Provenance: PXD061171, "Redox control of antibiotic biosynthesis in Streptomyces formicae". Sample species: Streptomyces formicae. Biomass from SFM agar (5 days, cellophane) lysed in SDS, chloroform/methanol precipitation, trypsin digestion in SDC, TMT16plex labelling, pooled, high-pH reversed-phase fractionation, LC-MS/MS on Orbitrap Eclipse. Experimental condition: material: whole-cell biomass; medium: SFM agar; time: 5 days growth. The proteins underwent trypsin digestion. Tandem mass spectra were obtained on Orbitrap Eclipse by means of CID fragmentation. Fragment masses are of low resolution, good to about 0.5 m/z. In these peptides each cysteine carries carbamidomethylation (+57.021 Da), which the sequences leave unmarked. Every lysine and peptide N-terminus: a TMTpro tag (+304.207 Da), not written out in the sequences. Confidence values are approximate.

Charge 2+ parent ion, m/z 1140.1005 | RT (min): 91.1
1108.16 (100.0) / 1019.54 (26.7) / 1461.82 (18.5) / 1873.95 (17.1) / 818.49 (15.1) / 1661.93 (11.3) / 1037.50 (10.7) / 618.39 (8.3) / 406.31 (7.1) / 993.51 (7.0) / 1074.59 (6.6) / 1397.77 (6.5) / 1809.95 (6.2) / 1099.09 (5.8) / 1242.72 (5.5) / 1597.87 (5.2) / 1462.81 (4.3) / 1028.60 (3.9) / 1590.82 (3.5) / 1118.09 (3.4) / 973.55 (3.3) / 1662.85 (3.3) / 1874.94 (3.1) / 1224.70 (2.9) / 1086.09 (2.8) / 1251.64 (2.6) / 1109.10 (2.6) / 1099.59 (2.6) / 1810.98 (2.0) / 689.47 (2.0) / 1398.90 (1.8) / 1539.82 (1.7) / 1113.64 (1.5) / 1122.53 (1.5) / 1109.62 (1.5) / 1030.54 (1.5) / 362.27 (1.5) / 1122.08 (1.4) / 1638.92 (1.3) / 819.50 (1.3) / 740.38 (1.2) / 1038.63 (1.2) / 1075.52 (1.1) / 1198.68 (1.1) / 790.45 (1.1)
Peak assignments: 740.38 = y6; 1037.50 = y9; 1251.64 = y11; 1461.82 = y13; 1590.82 = y14; 1661.93 = y15; 1873.95 = y17; 406.31 = b1; 618.39 = b3; 689.47 = b4; 818.49 = b5; 1028.60 = b7; 1242.72 = b9; 1539.82 = b12; 1638.92 = b13; 1810.98 = b15; 1019.54 = y9-H2O; 1224.70 = b9-H2O; 819.50 = b5 iso1; 1038.63 = y9 iso1; 1462.81 = y13 iso1; 1662.85 = y15 iso1; 1874.94 = y17 iso1
Best candidate: TPDAEPLLTPAEVATM[Oxidation]FR - 0.99
Chemical formula: C95[13C]7H164N22[15N]2O32S | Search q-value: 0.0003 | Species: Streptomyces formicae | Precursor neutral mass: 2278.186 Da